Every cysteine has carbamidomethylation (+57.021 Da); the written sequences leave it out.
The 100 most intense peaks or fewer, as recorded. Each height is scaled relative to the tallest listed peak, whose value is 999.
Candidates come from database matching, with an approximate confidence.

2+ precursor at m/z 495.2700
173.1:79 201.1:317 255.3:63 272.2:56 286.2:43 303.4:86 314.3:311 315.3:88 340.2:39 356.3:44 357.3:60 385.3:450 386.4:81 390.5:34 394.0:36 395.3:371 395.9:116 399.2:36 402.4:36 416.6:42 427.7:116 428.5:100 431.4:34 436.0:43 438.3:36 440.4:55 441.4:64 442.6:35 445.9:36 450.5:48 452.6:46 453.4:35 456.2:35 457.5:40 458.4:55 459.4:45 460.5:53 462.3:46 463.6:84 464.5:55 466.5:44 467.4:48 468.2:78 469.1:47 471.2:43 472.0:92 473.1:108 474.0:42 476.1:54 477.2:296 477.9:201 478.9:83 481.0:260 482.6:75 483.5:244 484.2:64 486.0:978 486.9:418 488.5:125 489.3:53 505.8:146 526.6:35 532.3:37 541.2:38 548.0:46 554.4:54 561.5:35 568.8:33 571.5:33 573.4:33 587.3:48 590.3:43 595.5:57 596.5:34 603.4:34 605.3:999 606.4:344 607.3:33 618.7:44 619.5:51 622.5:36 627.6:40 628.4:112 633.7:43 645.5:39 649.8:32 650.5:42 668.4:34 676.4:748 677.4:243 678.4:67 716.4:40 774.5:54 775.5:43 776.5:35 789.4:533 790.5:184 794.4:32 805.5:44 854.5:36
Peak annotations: 395.3 (y3+), 605.3 (y5+), 303.4 (y5++), 676.4 (y6+), 789.4 (y7+), 201.1 (b2+), 314.3 (b3+), 385.3 (b4+), 595.5 (b6+), 587.3 (y5-H2O+), 173.1 (a2+), 286.2 (a3+), 486.0 (p-H2O++), 386.4 (b4+ isotope), 606.4 (y5+ isotope), 677.4 (y6+ isotope), 790.5 (y7+ isotope)
Best match: AEIAPITM(ox)K (95%)
Modified residues: oxidation on M8; Calculated monoisotopic mass: 988.5263 Da; Precursor mass error: -0.9 ppm; Cleavages seen: 4 of 8; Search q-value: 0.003

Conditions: The sample material stems from Magallana gigas. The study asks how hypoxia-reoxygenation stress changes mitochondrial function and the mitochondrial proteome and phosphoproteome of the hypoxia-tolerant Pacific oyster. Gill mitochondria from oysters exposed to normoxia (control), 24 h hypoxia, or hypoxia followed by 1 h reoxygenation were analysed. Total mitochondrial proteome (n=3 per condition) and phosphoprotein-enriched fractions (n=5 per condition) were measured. The sample: material: gill mitochondria; extract: phosphoprotein-enriched mitochondrial proteins. Protease for the digest: trypsin. Fragment m/z values are accurate only to about 0.5.